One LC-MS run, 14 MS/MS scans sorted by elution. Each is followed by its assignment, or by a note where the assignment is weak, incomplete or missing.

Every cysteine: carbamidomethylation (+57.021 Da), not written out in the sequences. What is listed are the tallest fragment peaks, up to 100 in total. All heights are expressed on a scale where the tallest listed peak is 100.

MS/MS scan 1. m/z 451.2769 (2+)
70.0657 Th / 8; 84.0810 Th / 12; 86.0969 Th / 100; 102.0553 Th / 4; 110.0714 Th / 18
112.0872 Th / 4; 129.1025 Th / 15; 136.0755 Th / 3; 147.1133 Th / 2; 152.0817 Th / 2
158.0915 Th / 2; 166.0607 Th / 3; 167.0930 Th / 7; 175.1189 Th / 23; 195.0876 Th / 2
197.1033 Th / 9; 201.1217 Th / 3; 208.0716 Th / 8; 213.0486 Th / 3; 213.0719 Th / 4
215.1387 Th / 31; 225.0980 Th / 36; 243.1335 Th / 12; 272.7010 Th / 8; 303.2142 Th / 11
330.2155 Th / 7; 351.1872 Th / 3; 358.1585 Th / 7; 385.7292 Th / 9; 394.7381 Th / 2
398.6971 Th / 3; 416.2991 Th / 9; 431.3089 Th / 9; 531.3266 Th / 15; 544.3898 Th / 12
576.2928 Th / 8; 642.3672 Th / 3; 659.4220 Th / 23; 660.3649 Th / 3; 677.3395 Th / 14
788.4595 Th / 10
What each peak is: {"84.0810": "K-NH3 immonium", "86.0969": "L/I immonium", "102.0553": "E immonium", "112.0872": "R-NH3 immonium", "129.1025": "y1-H2O", "147.1133": "y1", "215.1387": "a2", "243.1335": "b2", "272.7010": "y4(2+)", "303.2142": "y2", "330.2155": "y5(2+)", "358.1585": "b3", "385.7292": "y6-H2O(2+)", "394.7381": "y6(2+)", "431.3089": "y3", "544.3898": "y4", "659.4220": "y5", "788.4595": "y6"}
Rank 1: LEDLKRK
Confidence: good, 95%
Precursor mass error: -0.0 ppm | Observed mass: 900.539 Da

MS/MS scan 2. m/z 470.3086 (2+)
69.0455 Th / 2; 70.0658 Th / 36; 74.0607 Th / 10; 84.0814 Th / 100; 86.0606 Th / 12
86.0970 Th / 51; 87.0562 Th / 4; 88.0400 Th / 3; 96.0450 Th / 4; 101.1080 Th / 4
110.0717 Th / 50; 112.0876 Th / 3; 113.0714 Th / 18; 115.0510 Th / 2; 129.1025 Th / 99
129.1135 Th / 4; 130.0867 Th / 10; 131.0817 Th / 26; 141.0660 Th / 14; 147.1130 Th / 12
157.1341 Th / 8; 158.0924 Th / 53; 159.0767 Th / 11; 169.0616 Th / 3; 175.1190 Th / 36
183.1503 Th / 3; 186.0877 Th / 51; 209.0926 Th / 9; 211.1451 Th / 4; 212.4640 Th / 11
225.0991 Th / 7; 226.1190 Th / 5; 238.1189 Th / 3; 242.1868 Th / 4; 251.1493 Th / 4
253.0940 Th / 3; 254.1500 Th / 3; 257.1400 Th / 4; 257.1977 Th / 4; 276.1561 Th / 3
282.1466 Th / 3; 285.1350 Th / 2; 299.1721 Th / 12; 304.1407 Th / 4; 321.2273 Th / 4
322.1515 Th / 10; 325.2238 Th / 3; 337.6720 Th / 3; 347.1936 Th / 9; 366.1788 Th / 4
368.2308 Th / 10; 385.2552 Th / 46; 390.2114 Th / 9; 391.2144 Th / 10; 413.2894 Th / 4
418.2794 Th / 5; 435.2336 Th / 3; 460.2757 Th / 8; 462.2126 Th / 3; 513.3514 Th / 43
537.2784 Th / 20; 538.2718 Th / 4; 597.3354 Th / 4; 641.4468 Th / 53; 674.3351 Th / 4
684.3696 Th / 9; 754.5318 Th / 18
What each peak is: nothing assigned
Rank 1: unidentified
Observed mass: 938.603 Da

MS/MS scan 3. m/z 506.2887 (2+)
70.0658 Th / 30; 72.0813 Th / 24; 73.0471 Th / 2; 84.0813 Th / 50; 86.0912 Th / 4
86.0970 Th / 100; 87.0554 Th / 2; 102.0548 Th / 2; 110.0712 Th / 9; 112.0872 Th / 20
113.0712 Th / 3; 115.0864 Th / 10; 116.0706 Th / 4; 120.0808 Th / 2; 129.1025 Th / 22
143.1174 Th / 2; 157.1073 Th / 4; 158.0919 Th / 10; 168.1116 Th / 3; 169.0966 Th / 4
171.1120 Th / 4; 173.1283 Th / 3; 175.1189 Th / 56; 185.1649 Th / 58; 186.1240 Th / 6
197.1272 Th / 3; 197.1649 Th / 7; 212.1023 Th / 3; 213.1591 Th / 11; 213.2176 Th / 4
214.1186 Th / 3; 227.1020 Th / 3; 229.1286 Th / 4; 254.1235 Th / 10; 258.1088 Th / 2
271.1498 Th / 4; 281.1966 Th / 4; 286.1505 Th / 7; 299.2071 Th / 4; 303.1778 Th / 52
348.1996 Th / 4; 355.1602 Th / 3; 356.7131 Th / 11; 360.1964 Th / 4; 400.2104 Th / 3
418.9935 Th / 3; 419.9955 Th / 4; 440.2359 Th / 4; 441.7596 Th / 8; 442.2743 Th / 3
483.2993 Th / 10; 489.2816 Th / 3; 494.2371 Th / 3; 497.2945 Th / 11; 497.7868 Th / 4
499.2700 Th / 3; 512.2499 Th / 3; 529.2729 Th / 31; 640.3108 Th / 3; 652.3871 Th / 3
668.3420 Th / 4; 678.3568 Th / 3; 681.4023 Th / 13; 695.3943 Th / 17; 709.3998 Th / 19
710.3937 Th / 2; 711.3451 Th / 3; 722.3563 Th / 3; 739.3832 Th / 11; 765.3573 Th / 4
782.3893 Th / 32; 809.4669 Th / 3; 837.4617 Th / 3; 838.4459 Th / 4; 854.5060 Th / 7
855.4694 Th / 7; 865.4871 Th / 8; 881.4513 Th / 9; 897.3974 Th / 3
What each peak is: {"70.0658": "P immonium", "72.0813": "V immonium", "86.0970": "L/I immonium", "87.0554": "N immonium", "102.0548": "E immonium", "112.0872": "R-NH3 immonium", "157.1073": "y1-H2O", "158.0919": "y1-NH3", "175.1189": "y1", "185.1649": "a2", "186.1240": "int. VN-CO", "213.1591": "b2", "214.1186": "int. VN", "227.1020": "int. PE", "258.1088": "int. EQ", "271.1498": "int. NR", "286.1505": "y2-NH3", "299.2071": "a3", "303.1778": "y2", "355.1602": "int. PEQ", "400.2104": "y6(2+)", "483.2993": "b4", "512.2499": "y4-NH3", "529.2729": "y4", "668.3420": "y5-NH3", "681.4023": "a6", "709.3998": "b6", "782.3893": "y6-NH3", "809.4669": "a7", "837.4617": "b7", "881.4513": "y7-NH3"}
Rank 1: IVNRPEQR
Confidence: speculative, 25%
Observed mass: 1010.563 Da

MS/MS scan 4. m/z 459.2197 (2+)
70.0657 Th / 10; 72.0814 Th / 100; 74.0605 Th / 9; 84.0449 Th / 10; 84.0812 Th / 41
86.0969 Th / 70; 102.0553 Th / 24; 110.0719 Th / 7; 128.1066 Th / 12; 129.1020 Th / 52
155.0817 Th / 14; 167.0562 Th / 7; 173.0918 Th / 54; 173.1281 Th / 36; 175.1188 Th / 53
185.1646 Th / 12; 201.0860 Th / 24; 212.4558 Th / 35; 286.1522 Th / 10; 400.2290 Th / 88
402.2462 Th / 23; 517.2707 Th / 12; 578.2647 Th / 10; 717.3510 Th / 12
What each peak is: nothing assigned
Rank 1: no reliable match
Observed mass: 916.425 Da

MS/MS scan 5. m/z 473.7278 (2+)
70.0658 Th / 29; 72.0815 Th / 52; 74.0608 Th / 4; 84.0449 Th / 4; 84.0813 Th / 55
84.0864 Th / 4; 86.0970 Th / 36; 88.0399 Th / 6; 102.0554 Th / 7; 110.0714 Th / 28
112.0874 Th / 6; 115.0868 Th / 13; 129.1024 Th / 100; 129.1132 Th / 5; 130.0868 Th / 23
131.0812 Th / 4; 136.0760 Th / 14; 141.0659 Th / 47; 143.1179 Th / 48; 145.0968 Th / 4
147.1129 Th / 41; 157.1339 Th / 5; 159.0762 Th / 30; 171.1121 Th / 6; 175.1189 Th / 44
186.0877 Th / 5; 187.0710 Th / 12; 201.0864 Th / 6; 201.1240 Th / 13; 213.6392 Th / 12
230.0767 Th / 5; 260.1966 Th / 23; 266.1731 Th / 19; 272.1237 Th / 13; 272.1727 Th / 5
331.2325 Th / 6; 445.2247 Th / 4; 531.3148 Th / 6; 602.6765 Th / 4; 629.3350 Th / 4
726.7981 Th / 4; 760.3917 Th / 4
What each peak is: {"84.0449": "E-H2O immonium", "84.0813": "K-NH3 immonium", "86.0970": "L/I immonium", "88.0399": "D immonium", "102.0554": "E immonium", "129.1024": "y1-H2O", "130.0868": "y1-NH3", "147.1129": "y1", "159.0762": "a2", "187.0710": "b2", "260.1966": "y2", "272.1237": "int. AEA", "331.2325": "y3", "531.3148": "y5", "760.3917": "y7"}
Rank 1: ADDNAEALK
Confidence: good, 85%
Precursor mass error: +0.7 ppm | Observed mass: 945.441 Da

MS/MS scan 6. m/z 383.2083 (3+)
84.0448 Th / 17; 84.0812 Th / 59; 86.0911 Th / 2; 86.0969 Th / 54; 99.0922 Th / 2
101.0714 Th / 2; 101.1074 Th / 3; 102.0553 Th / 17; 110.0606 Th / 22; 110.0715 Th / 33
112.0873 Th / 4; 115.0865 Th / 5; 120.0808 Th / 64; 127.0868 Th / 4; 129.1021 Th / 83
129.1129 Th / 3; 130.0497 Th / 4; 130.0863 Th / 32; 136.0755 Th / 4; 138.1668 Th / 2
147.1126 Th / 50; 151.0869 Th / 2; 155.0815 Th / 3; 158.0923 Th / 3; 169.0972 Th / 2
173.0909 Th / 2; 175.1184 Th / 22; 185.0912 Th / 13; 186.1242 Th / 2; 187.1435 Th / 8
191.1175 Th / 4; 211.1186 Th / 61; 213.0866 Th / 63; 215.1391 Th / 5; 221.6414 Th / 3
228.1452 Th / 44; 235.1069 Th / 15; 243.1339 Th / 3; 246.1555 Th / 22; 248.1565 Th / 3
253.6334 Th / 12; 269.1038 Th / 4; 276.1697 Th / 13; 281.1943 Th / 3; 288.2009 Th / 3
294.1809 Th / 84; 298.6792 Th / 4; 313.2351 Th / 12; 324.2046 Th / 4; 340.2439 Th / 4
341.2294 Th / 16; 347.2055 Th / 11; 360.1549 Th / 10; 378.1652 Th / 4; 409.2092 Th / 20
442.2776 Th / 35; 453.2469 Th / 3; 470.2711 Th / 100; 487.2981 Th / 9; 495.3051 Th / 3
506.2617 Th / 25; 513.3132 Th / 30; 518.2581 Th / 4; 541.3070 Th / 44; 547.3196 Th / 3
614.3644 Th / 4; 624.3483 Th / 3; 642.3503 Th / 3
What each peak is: nothing assigned
Rank 1: no peptide assigned
Observed mass: 1146.603 Da

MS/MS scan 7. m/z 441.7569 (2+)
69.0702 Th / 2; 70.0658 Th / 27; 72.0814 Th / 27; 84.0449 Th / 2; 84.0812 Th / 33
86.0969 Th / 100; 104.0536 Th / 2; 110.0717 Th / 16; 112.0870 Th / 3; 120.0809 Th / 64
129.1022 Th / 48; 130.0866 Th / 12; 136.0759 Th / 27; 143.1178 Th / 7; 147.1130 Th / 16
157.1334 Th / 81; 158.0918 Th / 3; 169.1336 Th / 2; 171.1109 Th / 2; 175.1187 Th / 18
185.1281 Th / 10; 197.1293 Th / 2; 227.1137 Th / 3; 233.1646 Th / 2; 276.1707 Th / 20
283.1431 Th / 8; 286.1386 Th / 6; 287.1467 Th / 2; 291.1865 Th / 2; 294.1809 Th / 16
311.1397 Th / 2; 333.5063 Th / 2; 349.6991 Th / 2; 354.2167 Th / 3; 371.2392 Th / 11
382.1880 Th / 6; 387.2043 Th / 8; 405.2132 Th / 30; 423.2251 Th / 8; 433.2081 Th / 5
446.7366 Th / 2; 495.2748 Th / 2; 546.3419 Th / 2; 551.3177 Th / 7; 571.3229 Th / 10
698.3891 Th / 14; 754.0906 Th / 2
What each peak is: {"84.0449": "E-H2O immonium", "84.0812": "K-NH3 immonium", "86.0969": "L/I immonium", "120.0809": "F immonium", "129.1022": "y1-H2O", "130.0866": "y1-NH3", "147.1130": "y1", "157.1334": "a2", "185.1281": "b2", "276.1707": "y2-H2O", "294.1809": "y2", "349.6991": "y5(2+)", "405.2132": "y3-H2O", "423.2251": "y3", "551.3177": "y4", "571.3229": "b5-H2O", "698.3891": "y5"}
Rank 1: AIFKEFK
Confidence: good, 90%
Precursor mass error: -2.1 ppm | Observed mass: 881.499 Da

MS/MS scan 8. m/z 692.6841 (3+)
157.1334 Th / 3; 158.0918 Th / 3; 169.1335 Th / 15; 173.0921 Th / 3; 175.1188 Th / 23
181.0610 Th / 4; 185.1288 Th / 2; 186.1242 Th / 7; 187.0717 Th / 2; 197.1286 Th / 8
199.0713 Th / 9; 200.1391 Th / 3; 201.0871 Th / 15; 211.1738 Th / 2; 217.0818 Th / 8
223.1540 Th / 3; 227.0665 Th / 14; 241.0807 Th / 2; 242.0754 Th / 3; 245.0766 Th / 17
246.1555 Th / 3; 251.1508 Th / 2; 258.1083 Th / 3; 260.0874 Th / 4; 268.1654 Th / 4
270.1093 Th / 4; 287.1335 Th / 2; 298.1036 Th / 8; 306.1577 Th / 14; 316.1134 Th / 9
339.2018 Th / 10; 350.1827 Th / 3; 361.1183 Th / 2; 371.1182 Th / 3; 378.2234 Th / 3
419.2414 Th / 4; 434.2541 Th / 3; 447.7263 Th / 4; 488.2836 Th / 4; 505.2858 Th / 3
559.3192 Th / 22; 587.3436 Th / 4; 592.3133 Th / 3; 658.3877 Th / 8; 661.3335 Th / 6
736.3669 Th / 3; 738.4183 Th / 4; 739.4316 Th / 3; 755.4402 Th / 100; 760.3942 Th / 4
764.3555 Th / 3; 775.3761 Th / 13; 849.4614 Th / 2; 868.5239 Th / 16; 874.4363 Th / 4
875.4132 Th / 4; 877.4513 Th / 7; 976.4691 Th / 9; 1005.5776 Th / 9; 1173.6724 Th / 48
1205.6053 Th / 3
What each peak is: nothing assigned
Rank 1: no confident match
Observed mass: 2075.030 Da

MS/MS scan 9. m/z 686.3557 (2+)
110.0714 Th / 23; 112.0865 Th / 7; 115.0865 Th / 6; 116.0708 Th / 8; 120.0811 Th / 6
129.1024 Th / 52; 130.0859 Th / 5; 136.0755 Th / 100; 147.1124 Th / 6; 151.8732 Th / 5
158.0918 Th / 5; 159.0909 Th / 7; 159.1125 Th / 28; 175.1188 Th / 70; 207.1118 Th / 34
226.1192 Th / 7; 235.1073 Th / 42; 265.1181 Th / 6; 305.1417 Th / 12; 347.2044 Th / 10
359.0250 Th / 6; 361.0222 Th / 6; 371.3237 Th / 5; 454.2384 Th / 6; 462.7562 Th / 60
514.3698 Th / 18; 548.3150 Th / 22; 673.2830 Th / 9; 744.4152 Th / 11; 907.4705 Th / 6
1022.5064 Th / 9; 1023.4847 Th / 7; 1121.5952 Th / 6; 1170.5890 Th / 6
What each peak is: nothing assigned
Rank 1: not identified
Observed mass: 1370.697 Da

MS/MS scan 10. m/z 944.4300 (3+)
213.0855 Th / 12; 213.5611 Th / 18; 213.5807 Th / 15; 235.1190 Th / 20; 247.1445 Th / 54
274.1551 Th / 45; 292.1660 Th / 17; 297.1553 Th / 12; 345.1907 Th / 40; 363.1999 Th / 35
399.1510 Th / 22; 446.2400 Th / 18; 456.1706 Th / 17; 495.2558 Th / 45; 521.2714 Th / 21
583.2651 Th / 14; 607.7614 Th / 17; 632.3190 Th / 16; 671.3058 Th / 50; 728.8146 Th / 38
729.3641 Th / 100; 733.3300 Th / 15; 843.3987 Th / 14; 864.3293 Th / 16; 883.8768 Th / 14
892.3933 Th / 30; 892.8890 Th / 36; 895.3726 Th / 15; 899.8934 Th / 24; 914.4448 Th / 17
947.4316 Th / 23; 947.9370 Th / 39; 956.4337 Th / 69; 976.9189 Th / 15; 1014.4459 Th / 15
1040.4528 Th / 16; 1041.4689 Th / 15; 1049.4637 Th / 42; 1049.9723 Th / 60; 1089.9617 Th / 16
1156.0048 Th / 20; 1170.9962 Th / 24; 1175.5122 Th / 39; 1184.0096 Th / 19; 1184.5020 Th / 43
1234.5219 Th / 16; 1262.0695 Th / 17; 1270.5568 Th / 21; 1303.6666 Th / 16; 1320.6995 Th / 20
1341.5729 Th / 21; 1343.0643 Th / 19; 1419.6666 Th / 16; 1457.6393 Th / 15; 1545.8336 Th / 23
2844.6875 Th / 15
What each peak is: nothing assigned
Rank 1: none found
Observed mass: 2830.268 Da

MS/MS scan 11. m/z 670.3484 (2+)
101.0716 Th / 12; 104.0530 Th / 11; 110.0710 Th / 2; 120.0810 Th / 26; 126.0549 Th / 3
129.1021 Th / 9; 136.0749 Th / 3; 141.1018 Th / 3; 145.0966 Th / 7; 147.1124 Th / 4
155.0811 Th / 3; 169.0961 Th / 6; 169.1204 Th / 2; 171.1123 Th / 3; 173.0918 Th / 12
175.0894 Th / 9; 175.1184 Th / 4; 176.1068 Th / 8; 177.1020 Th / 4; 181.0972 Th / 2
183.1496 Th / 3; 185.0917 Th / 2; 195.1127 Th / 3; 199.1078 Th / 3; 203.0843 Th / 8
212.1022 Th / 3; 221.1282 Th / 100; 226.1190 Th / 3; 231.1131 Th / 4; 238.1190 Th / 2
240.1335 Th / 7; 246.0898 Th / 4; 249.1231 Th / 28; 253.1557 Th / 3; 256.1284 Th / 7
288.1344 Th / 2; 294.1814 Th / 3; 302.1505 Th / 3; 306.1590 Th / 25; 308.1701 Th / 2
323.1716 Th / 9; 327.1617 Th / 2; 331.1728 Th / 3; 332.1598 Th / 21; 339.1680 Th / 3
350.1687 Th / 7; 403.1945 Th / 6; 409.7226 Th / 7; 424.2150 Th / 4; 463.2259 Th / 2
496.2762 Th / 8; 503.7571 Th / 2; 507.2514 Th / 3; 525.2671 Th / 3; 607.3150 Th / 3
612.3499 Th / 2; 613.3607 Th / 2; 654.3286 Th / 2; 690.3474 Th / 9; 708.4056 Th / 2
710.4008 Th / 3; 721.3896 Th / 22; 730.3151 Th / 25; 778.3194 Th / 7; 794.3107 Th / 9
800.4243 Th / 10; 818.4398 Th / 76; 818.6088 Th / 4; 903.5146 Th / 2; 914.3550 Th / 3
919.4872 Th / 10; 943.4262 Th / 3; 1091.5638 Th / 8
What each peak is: nothing assigned
Rank 1: no reliable match
Observed mass: 1338.682 Da

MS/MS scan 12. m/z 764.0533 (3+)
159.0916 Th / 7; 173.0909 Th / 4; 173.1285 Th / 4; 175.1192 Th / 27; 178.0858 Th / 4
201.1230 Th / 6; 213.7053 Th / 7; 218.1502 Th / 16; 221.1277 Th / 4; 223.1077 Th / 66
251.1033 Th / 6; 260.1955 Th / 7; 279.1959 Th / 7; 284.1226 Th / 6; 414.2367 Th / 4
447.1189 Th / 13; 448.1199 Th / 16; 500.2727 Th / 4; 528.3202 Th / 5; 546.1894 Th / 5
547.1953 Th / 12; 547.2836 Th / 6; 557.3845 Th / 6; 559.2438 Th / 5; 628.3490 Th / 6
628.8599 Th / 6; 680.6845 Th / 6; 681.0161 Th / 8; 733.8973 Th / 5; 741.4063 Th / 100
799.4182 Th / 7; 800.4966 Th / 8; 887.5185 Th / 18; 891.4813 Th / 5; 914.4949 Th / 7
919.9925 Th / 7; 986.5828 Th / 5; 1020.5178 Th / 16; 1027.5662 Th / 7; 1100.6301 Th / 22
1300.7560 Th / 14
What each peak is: nothing assigned
Rank 1: no confident match
Observed mass: 2289.138 Da

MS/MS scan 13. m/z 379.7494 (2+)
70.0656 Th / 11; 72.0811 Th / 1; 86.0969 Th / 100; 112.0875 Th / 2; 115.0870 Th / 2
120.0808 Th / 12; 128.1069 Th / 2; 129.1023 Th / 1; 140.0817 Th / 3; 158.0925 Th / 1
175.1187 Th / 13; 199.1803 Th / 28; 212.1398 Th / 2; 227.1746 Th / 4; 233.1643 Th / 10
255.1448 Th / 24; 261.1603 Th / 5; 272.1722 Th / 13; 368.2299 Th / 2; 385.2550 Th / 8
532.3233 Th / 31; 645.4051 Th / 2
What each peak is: {"86.0969": "L/I immonium", "112.0875": "R-NH3 immonium", "158.0925": "y1-NH3", "175.1187": "y1", "199.1803": "a2", "227.1746": "b2", "532.3233": "y5", "645.4051": "y6"}
Rank 1: IIAASKR
Confidence: tentative, 40%
Observed mass: 757.484 Da

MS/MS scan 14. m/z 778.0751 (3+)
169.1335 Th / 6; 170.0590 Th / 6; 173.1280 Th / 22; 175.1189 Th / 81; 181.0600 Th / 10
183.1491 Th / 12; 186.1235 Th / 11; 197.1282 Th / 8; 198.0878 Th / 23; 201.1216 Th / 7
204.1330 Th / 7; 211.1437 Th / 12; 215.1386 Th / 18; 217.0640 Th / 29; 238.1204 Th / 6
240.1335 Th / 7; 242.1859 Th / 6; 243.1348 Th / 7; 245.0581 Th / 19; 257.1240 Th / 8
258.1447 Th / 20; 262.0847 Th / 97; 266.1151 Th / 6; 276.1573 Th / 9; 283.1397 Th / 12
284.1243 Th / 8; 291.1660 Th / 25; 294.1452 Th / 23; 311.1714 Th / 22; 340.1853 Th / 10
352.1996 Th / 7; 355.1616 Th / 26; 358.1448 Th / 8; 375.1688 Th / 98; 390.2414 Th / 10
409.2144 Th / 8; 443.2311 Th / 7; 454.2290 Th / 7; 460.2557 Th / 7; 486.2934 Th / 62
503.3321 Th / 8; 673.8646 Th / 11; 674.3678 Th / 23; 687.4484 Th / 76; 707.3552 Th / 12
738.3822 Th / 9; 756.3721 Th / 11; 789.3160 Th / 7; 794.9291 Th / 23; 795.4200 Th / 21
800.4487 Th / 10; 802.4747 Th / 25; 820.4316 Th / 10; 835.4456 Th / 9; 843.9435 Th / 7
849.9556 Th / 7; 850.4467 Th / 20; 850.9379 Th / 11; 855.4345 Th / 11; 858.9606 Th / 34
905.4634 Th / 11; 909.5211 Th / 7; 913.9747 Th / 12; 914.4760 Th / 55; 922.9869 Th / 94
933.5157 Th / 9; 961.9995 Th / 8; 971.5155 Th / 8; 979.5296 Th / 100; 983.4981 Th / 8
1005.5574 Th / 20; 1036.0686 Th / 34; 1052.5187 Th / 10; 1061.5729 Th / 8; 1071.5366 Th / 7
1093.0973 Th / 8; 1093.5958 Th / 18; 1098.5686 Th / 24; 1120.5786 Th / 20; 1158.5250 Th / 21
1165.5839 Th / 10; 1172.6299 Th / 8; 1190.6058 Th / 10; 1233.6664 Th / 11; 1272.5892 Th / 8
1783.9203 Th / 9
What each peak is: nothing assigned
Rank 1: not identified
Observed mass: 2331.203 Da

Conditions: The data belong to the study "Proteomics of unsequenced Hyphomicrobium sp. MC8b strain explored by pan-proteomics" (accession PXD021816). Biological source: Hyphomicrobium sp. MC8b. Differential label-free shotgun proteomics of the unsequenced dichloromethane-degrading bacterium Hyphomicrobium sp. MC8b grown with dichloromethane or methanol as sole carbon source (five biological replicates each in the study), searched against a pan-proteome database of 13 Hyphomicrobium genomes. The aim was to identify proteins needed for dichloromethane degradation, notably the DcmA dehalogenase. Sample details: strain: MC8b; material: cells; medium: mineral minimal medium; time: exponential phase; genome: PRJEB40967. enzyme=trypsin. Run on Q Exactive HF.